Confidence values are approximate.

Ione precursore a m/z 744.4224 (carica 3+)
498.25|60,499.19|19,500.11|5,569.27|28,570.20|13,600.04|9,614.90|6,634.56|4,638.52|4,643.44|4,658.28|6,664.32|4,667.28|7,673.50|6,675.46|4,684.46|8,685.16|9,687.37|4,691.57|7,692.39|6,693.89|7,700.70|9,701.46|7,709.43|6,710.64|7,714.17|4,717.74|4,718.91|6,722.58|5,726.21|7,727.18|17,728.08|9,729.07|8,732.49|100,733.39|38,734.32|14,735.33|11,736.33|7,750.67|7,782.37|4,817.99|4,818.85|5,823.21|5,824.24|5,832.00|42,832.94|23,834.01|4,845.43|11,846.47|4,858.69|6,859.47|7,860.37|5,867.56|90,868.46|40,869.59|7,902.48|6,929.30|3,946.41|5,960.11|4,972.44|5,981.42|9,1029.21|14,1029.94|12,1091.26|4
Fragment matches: 498.25: y(4), 569.27: y(5) +A, 732.49: y(6) +Y, 845.43: y(7) +L, 946.41: y(8) +T, 664.32: b(6), 600.04: b(11) 2+, 832.00: b(15) 2+, 867.56: b(16) 2+ +A, 1029.21: b(19) 2+ or y(19)-H2O 2+, 499.19: y(4) iso1, 570.20: y(5) iso1, 733.39: y(6) iso1, 846.47: y(7) iso1
Candidates, best first:
#1 RVPIVVTGNDFSTLYAPLIR (0.99)
Modifications: none
Intensity explained: 54%
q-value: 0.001
Order not fixed by the main ion series: R1-V6, T7-F11, P17-R20

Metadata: Protein digestion was performed with trypsin. Precursor fragmentation: CID. Fragments were measured at unit resolution, so match them within 0.5 m/z.